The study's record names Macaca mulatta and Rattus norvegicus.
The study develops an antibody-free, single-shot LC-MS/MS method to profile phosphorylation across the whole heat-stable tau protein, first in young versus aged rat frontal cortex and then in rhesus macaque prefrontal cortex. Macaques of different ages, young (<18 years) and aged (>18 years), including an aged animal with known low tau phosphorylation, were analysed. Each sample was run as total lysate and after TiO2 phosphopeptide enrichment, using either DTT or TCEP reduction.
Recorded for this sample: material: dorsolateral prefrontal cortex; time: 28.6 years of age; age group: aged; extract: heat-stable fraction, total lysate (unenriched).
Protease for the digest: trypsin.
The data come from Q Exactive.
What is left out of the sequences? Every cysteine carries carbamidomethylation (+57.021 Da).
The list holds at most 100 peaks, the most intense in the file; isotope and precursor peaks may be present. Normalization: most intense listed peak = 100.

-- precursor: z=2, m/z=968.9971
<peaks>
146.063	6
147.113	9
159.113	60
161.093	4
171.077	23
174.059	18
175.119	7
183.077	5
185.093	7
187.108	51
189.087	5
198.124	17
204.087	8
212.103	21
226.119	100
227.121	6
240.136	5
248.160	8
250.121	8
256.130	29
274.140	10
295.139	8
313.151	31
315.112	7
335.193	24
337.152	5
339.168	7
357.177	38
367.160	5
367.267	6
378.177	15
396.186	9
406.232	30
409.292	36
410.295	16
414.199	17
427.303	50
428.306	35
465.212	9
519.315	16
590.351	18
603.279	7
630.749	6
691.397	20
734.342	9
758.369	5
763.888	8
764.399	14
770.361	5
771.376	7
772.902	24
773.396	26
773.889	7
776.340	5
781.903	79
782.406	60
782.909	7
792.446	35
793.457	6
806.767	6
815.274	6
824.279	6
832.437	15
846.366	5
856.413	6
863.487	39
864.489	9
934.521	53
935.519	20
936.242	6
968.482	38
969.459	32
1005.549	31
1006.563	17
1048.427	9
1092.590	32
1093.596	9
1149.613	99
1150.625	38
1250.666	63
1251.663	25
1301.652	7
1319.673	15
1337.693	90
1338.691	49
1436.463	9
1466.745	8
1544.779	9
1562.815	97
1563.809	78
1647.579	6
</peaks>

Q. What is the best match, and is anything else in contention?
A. SVSTPQSTGSAAATTALASTK
How sure: 0.99

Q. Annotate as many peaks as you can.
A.
226.119  internal PQ
1149.613  y13
1562.815  y17
1337.693  y15
781.903  y17^2
1563.809  y17 iso1
1250.666  y14
782.406  y17^2 iso1
159.113  a2
934.521  y10
187.108  b2
1338.691  y15 iso1
863.487  y9
1150.625  y13 iso1
357.177  b4-H2O
792.446  y8
1092.590  y12
1005.549  y11
313.151  internal PQS
406.232  y4
256.130  b3-H2O
773.396  y17-NH3^2
1251.663  y14 iso1
772.902  y17-H2O^2
335.193  y3
171.077  internal ST-H2O
935.519  y10 iso1
691.397  y7
590.351  y6
198.124  internal PQ-CO
414.199  internal STPQ
519.315  y5
832.437  y18^2
1319.673  y15-H2O
274.140  b3
1544.779  y17-H2O
1093.596  y12 iso1
864.489  y9 iso1
147.113  y1
295.139  internal PQS-H2O
248.160  y2
782.909  y17^2 iso2
227.121  internal PQ iso1
770.361  b8-H2O
189.087  internal ST
161.093  internal ST-CO

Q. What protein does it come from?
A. Synergin gamma (SYNRG, A0A1D5RGZ9, Macaca mulatta), residues 729 to 749 (other genes whose proteins hold it: 1).

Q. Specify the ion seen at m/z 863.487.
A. The ion at m/z 863.487 is y9, corresponding to the last 9 residues (ATTALASTK), charge 1+.

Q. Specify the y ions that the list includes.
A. y1, y2, y3, y4, y5, y6, y7, y8, y9, y10, y11, y12, y13, y14, y15, y17 and y18.

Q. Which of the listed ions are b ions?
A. b2 and b3.